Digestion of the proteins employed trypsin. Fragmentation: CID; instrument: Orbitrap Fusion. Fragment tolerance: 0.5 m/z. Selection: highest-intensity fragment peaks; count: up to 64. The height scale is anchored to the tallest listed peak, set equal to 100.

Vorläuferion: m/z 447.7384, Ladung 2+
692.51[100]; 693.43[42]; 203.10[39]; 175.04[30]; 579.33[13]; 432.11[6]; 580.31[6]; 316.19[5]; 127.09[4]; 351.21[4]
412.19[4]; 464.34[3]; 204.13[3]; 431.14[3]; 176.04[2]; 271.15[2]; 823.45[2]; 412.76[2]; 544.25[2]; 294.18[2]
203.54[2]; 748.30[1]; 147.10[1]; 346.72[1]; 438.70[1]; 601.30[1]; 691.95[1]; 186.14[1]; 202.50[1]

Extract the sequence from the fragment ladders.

Neutral mass 893.462 Da (precursor m/z 447.7384, 2+).

y ladder from the C-terminus, baseline water + proton = 19.018:
y1 147.10: +128.08 = K/Q
y2 294.18: +147.08 = F
y3 351.21: +57.03 = G
y4 464.34: +113.13 = L/I
y5 579.33: +114.99 = D
y6 692.51: +113.18 = L/I
From the last y ion to the intact peptide (MH+): 201.96 = tentatively A + M, or D + S, or T + T, order unknown

b series (read from the N-terminus; start 1.007, a proton):
b2 203.10: +202.09 = tentatively A + M, or D + S, or T + T, order unknown
b3 316.19: +113.09 = L/I
b4 431.14: +114.95 = D
b5 544.25: +113.11 = L/I
b6 601.30: +57.05 = G
Last b ion to whole peptide (MH+, less water): 275.16 = tentatively C(+57.02) + D, or F + K/Q, or K/Q + M(+15.99), order unknown

The steps fix (202.09 Da)LDLGF(K/Q), where a mass stands for residues that they leave open. Leu and Ile weigh the same, so both are written L.

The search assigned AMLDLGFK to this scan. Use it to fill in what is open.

202.09: AM, 202.078 by calculation
The peptide's calculated mass is 893.468 Da.

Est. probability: 0.99
Assignments:
mz,ion
147.10,y1
175.04,a2
203.10,b2
294.18,y2
316.19,b3
351.21,y3
412.19,y7++
431.14,b4
464.34,y4
544.25,b5
579.33,y5
580.31,y5 M+1
601.30,b6
692.51,y6
693.43,y6 M+1